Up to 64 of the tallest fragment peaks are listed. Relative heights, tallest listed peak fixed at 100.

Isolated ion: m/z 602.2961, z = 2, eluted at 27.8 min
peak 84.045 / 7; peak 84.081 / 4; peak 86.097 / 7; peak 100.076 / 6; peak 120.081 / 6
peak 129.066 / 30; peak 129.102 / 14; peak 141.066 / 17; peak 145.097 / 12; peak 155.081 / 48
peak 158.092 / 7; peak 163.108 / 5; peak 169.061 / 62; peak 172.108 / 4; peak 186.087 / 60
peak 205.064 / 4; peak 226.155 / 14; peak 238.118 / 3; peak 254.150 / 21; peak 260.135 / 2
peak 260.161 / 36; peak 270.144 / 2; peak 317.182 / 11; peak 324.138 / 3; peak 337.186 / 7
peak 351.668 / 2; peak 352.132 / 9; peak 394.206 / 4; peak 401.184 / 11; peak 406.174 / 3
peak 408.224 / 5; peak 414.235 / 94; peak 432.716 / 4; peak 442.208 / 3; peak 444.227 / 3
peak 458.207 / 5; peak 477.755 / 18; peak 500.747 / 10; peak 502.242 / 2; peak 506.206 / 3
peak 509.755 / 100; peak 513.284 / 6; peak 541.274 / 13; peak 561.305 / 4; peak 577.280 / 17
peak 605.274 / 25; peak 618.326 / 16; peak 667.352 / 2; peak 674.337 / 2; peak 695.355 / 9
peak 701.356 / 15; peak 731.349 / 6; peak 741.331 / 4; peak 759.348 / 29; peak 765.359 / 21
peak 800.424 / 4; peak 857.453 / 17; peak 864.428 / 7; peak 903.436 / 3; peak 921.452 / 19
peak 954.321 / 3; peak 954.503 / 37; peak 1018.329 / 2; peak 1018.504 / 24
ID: GQPGVM(ox)GFPGP(ox)K
Assignment confidence: 0.70
Competing matches: GQPGVM(ox)GFP(ox)GPK 0.05; something unlisted 0.25
The peaks do not settle the modification site.
Labelled peaks (first sequence): 260.161 (y2); 317.182 (y3); 414.235 (y4); 561.305 (y5); 618.326 (y6); 765.359 (y7); 864.428 (y8); 432.716 (y8++); 921.452 (y9); 1018.504 (y10); 509.755 (y10++); 186.087 (b2); 129.102 (y1-H2O); 857.453 (y9-CH4SO); 954.503 (y10-CH4SO); 477.755 (y10-CH4SO++); 169.061 (b2-NH3); 158.092 (a2); 155.081 (PG internal); 205.064 (M(ox)G internal); 254.150 (PGV internal); 352.132 (M(ox)GF internal); 401.184 (PGVM(ox) internal); 458.207 (PGVM(ox)G internal); 605.274 (PGVM(ox)GF internal); 84.045 (Q-NH3 immonium); 84.081 (K-NH3 immonium); 120.081 (F immonium)

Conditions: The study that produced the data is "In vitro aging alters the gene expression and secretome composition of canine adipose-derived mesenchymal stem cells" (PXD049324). The sample derives from Canis lupus familiaris. The study asks how in vitro aging (serial passaging) of canine adipose-derived mesenchymal stem cells changes their gene expression and secretome. Conditioned serum-free medium was collected from cells of six donors at passages 3 and 6 and analysed by LC-MS/MS proteomics. For digestion, trypsin was used. The data come from Q Exactive Plus.